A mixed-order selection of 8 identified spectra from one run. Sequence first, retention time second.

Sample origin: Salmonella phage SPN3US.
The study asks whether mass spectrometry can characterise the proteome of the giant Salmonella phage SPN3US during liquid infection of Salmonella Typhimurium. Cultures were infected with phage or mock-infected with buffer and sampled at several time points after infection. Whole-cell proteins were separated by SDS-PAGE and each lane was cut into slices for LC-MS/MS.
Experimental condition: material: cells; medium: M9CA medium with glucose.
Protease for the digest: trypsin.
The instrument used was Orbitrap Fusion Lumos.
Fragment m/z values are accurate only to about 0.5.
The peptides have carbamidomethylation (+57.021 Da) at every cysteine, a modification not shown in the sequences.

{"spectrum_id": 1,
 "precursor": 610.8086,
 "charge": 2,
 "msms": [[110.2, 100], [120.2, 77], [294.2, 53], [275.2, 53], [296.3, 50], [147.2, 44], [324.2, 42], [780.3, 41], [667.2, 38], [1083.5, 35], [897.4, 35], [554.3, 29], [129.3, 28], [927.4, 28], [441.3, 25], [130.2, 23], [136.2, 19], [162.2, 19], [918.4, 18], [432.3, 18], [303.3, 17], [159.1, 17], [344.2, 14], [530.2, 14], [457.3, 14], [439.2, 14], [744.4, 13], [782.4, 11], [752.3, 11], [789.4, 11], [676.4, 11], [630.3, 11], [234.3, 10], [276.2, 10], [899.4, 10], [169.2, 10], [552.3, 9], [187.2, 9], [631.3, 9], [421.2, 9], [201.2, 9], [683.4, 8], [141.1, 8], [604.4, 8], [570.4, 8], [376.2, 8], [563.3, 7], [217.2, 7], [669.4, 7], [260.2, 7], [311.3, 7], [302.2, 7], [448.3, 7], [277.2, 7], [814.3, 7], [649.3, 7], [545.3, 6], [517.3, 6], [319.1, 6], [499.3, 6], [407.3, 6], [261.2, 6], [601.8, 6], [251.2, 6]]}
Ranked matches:
1. HWDIDLFFK (prob. 99%)
Assignments: {"y1": 147.2, "y2": 294.2, "y3": 441.3, "y4": 554.3, "y5": 669.4, "y6": 782.4, "y7": 897.4, "y8": 1083.5, "b2": 324.2, "b3": 439.2, "b4": 552.3, "b5": 667.2, "b6": 780.3, "b7": 927.4, "b3-H2O": 421.2, "b5-H2O": 649.3, "a2": 296.3, "a6": 752.3, "prec-H2O++": 601.8, "F immonium": 120.2, "W immonium": 159.1}
Recorded at 84.3 min

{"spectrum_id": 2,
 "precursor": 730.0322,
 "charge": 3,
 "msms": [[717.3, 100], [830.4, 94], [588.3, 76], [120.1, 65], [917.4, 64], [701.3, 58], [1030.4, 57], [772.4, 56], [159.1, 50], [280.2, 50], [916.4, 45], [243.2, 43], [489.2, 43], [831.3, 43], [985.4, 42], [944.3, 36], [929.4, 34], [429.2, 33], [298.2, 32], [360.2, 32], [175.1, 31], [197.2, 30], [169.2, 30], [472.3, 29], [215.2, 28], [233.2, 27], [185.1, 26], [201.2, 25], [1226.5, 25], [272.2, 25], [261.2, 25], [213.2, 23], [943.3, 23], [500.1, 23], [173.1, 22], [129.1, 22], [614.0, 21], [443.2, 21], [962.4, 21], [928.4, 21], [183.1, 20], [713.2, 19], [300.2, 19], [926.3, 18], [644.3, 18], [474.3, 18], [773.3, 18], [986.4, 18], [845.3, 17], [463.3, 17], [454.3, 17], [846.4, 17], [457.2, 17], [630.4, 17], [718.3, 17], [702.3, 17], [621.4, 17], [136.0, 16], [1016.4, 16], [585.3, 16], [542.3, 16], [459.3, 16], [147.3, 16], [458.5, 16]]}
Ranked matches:
1. QHDANFTELFGGVAGGLIADR (prob. 99%)
Assignments: {"y1": 175.1, "y4": 474.3, "y6": 644.3, "y7": 701.3, "y8": 772.4, "y10": 928.4, "y11": 985.4, "y19++": 962.4, "y20++": 1030.4, "b6": 713.2, "b8": 943.3, "b8++": 472.3, "y4-NH3": 457.2, "b8-NH3": 926.3, "F immonium": 120.1, "y7 iso1": 702.3, "y8 iso1": 773.3, "y11 iso1": 986.4}
Recorded at 98.3 min

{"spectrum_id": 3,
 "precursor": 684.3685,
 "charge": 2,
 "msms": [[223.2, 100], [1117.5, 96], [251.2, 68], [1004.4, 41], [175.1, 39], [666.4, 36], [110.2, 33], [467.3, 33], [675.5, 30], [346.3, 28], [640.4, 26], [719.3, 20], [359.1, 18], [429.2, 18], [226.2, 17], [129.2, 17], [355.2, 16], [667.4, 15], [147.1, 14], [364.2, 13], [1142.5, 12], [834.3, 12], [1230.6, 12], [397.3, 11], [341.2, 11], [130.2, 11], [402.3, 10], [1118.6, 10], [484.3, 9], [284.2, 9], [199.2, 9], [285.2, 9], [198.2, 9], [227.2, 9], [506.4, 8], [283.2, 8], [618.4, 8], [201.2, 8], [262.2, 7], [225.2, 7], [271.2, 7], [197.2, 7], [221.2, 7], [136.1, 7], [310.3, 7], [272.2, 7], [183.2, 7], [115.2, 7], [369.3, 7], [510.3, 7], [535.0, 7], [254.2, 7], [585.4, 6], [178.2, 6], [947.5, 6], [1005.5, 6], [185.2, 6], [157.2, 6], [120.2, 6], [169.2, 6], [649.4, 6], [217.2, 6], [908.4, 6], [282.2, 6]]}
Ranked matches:
1. HIIGLDTSEAVGR (prob. 99%)
Assignments: {"y1": 175.1, "y4": 402.3, "y6": 618.4, "y7": 719.3, "y8": 834.3, "y9": 947.5, "y10": 1004.4, "y11": 1117.5, "y12": 1230.6, "b2": 251.2, "b3": 364.2, "b6": 649.4, "b3-H2O": 346.3, "a2": 223.2, "a5": 506.4, "prec-H2O++": 675.5, "y10 iso1": 1005.5}
Recorded at 53.0 min

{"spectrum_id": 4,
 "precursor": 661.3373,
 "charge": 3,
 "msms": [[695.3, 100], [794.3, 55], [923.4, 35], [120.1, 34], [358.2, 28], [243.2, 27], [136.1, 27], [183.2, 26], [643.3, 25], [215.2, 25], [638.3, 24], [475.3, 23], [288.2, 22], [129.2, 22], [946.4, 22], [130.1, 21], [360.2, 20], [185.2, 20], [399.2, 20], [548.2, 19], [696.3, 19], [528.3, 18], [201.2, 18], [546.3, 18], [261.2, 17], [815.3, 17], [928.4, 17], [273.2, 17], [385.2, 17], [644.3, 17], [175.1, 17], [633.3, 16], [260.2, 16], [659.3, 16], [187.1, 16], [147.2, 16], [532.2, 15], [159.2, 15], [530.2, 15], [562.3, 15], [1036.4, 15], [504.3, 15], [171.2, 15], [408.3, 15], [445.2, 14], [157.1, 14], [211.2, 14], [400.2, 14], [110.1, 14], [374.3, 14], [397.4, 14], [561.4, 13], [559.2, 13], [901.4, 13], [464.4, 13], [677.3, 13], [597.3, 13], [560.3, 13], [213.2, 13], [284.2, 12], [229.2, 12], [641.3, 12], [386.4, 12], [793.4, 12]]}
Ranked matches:
1. WTPIM[+15.9949]STLLEVGYDNVK (prob. 99%)
Assignments: {"y1": 147.2, "y3": 360.2, "y4": 475.3, "y5": 638.3, "y6": 695.3, "y7": 794.3, "y8": 923.4, "y9": 1036.4, "b2": 288.2, "b3": 385.2, "b8": 946.4, "b9++": 530.2, "y2-NH3": 229.2, "y6-H2O": 677.3, "b7-H2O": 815.3, "b8-H2O": 928.4, "Y immonium": 136.1, "y6 iso1": 696.3}
Recorded at 86.0 min

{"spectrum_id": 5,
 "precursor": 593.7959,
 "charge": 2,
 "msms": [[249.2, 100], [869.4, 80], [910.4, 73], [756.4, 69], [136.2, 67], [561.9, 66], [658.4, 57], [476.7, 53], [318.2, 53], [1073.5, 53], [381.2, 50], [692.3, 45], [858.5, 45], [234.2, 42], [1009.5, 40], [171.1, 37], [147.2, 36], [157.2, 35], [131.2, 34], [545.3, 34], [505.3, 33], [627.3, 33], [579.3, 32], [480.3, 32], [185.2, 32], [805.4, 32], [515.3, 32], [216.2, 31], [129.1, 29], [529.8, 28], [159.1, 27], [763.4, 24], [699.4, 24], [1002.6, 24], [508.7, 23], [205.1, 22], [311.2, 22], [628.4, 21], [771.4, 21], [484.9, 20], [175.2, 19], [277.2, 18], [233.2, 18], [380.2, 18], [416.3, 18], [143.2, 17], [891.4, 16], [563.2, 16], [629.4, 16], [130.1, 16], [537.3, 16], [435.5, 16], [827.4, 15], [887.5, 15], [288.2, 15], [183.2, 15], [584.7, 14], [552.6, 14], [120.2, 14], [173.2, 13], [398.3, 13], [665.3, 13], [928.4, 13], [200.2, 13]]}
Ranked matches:
1. LGM[+15.9949]LEM[+15.9949]VFSK (prob. 99%)
Assignments: {"y1": 147.2, "y2": 234.2, "y3": 381.2, "y4": 480.3, "y5": 627.3, "y6": 756.4, "y7": 869.4, "y7++": 435.5, "y8++": 508.7, "y9": 1073.5, "y9++": 537.3, "b2": 171.1, "b3": 318.2, "y1-H2O": 129.1, "a2": 143.2, "prec-H2O++": 584.7, "F immonium": 120.2}
Recorded at 62.7 min

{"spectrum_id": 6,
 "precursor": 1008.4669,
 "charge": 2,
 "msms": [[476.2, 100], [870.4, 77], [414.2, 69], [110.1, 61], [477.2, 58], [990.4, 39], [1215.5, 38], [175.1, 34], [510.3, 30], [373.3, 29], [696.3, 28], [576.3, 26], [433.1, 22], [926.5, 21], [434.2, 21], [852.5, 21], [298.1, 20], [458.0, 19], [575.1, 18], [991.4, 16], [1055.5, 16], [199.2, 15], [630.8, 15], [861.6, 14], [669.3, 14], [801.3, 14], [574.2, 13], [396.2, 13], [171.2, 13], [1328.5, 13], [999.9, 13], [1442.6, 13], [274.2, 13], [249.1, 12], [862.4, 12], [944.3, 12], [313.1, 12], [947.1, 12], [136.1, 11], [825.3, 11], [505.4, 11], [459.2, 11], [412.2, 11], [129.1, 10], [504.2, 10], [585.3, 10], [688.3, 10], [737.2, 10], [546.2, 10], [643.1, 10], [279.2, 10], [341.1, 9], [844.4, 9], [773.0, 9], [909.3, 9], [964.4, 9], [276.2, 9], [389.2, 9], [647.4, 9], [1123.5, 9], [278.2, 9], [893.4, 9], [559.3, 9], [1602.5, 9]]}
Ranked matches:
1. YLHCNLCETEWHVVR (prob. 99%)
Assignments: {"y1": 175.1, "y2": 274.2, "y3": 373.3, "y4": 510.3, "y5": 696.3, "y6": 825.3, "y7": 926.5, "y8": 1055.5, "y9": 1215.5, "y10": 1328.5, "y11": 1442.6, "y13++": 870.4, "b3": 414.2, "b4": 574.2, "b5": 688.3, "b6": 801.3, "b3-H2O": 396.2, "b7-NH3": 944.3, "a2": 249.1, "a4": 546.2, "H immonium": 110.1}
Recorded at 56.2 min

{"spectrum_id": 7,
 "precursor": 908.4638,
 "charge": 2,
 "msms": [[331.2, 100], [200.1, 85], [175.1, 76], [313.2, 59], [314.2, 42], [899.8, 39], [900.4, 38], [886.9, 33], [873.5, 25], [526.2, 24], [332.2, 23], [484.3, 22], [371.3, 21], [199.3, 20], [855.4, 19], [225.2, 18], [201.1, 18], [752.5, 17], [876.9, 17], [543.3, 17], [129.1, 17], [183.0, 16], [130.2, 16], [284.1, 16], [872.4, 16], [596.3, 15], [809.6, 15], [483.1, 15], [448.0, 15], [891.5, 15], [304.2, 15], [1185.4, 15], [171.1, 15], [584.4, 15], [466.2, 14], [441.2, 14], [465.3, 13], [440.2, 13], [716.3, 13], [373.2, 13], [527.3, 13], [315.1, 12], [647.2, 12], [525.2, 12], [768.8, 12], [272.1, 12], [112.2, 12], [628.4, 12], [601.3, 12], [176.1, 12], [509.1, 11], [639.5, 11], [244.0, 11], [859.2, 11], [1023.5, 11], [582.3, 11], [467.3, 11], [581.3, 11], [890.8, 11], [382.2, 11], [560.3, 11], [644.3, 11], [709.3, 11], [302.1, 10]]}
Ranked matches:
1. AQLSTIQSDEVTPDRR (prob. 99%)
Assignments: {"y1": 175.1, "y2": 331.2, "y4": 543.3, "y5": 644.3, "y7": 872.4, "y13++": 752.5, "b2": 200.1, "b3": 313.2, "y4-NH3": 526.2, "y7-NH3": 855.4, "b2-NH3": 183.0, "b4-H2O": 382.2, "b5-NH3": 484.3, "b6-H2O": 596.3, "prec-H2O++": 899.8, "prec-NH3++": 900.4}
Recorded at 46.2 min

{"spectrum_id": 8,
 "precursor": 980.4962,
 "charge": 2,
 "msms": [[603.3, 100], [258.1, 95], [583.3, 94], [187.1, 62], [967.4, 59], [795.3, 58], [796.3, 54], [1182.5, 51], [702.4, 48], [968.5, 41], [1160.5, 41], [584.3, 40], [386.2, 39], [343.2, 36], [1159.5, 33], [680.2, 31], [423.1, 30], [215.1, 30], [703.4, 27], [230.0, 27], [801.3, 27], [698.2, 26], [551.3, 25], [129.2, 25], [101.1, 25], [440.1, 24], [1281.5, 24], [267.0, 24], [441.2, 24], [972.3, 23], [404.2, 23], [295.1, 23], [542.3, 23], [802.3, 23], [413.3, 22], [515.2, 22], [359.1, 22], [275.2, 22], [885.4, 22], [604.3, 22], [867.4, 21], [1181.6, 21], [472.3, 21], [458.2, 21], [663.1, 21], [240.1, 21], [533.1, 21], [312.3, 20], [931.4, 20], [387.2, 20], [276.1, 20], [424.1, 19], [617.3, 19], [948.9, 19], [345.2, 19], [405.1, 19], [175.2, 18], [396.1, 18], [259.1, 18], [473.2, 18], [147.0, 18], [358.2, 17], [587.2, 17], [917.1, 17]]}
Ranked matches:
1. TLQESLETQEVVAQEQK (prob. 99%)
Assignments: {"y1": 147.0, "y2": 275.2, "y3": 404.2, "y5": 603.3, "y6": 702.4, "b2": 215.1, "b3": 343.2, "b4": 472.3, "y2-NH3": 258.1, "y3-H2O": 386.2, "y4-NH3": 515.2, "b5-NH3": 542.3, "b8-NH3": 885.4, "a2": 187.1, "b7 or y7": 801.3, "y10 or b10": 1159.5, "y5 iso1": 604.3, "y6 iso1": 703.4}
Recorded at 56.6 min